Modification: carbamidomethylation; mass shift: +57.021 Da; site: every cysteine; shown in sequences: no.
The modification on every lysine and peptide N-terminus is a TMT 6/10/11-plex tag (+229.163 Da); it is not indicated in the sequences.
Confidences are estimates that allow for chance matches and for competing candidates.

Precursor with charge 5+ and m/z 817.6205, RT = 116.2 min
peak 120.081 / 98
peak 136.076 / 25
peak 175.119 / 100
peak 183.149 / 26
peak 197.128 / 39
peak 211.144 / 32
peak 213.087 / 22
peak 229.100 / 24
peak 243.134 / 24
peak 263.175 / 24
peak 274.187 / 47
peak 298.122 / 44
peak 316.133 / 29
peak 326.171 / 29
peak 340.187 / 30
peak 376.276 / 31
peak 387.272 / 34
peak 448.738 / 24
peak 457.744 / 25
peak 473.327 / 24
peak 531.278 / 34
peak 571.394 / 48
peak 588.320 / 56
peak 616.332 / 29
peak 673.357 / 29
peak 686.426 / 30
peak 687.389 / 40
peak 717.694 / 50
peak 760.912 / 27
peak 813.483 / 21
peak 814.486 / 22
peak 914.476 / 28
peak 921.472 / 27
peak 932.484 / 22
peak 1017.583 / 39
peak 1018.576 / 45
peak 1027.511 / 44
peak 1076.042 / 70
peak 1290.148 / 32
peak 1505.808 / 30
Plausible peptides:
  GTEAVGSTFLEAIPMSLPPDVEFNRPFLCILYDR, 90%
PTMs: only the fixed ones | Mass error: -0.7 ppm | Explained intensity: 59% | Precursor neutral mass: 4083.066 Da | Residues the ladder does not order: G1-A4, G6-T8, F9-I13, P14-L17, P19-D20, V21-C29, I30-D33
Marked peaks: {"175.119": "y1+", "340.187": "y5++", "921.472": "y14++", "1027.511": "y16++", "1076.042": "y17++", "717.694": "y17+++", "1290.148": "y21++", "588.320": "b4+", "687.389": "b5+", "932.484": "b8+", "1505.808": "b13+", "914.476": "b8-H2O+", "183.149": "int(IP-CO)", "211.144": "int(IP)", "213.087": "int(PD)", "229.100": "int(PM)", "243.134": "int(LE)", "298.122": "int(PMS-H2O)", "316.133": "int(PMS)", "120.081": "imm. F", "136.076": "imm. Y"}

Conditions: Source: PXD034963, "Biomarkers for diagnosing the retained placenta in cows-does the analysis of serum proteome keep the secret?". The material is from Bos taurus. The sample: material: serum; time: 12-24 h after calving; mixed groups: retained placenta and physiologic puerperium samples plus pooled internal standard. Digestion protease: trypsin. Data acquired on Q Exactive.